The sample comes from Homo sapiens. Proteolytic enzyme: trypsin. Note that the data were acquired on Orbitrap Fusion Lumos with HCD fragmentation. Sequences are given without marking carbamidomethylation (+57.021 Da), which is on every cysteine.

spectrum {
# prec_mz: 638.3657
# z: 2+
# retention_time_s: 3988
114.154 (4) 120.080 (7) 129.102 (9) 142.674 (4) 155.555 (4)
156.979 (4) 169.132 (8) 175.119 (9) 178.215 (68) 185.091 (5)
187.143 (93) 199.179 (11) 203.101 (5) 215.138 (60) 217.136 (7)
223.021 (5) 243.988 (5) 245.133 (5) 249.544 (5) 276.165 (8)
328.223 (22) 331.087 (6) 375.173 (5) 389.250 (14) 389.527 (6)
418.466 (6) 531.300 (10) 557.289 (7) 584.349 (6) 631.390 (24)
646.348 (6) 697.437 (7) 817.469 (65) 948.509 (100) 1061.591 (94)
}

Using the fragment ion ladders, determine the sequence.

The precursor is at m/z 638.3657, its charge is 2+, and its neutral mass is 1274.717 Da.

With water plus a proton (19.018) as the starting point, the y ladder from the C-terminus reads:
y1 175.119: +156.101 = R
y2 276.165: +101.046 = T
y3 389.250: +113.085 = L/I
y? 631.390: +242.140 = a gap (could be E + L/I, or K + N, in either order)
y? 817.469: +186.079 = W
y? 948.509: +131.040 = M
y? 1061.591: +113.082 = L/I
What is left from the last y ion to MH+: 214.13 = a gap (could be L/I + T, in either order)

b series, read from the N-terminus, beginning at a proton (1.007):
b2 215.138: +214.131 = a gap (could be L/I + T, in either order)
b3 328.223: +113.085 = L/I

Sequence with mass gaps: <gap 214.131>LMW<gap 242.140>LTR. Any L could be I.

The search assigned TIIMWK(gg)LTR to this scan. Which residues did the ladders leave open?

Gap 214.131 -> TI (214.132)
Gap 242.140 -> K(gg) (242.138)
The whole peptide comes to 1274.717 Da, against 1274.717 measured.

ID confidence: confident
Annotation:
175.119: y1
276.165: y2
389.250: y3
631.390: y4
817.469: y5
948.509: y6
1061.591: y7
531.300: y7^2
215.138: b2
328.223: b3
187.143: a2
217.136: int(IM-28)
245.133: int(IM)